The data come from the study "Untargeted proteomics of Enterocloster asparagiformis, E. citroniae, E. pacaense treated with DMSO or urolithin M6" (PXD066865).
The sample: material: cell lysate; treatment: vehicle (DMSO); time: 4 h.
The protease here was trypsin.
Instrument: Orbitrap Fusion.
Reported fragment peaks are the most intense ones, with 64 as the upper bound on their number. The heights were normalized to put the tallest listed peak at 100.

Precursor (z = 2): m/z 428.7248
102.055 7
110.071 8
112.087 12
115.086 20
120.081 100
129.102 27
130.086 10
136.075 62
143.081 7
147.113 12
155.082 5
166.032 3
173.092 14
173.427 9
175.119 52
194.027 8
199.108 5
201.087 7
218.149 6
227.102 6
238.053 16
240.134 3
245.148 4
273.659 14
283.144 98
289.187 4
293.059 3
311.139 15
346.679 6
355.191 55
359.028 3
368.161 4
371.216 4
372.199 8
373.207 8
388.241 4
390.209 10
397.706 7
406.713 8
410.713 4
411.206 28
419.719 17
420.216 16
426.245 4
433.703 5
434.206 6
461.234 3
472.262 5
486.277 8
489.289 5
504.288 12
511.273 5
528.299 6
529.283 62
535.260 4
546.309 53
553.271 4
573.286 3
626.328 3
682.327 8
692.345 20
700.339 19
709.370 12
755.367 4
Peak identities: {"Imm-R-NH3": 112.087, "Imm-F": 120.081, "Imm-Y": 136.075, "y_1": 175.119, "y_4++": 245.148, "y_5++": 273.659, "a_2": 283.144, "b_2": 311.139, "y_6-NH3++": 346.679, "y_6++": 355.191, "b_3": 368.161, "y_3-NH3": 371.216, "int(GTGR)": 372.199, "y_3": 388.241, "p-H2O++": 419.719, "p-NH3++": 420.216, "y_4-NH3": 472.262, "y_4": 489.289, "y_5-H2O": 528.299, "y_5-NH3": 529.283, "y_5": 546.309, "b_6": 682.327, "y_6-NH3": 692.345, "y_6": 709.370}
Best candidate: FYGTGRR
Assignment confidence: 95%
Also possible: nothing close
Formula: C38H57N13O10; Calculated monoisotopic mass: 855.4351 Da; Precursor error: -0.1 ppm; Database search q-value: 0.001; Neutral mass: 855.435 Da; Residues whose order the peaks leave open: G5-R6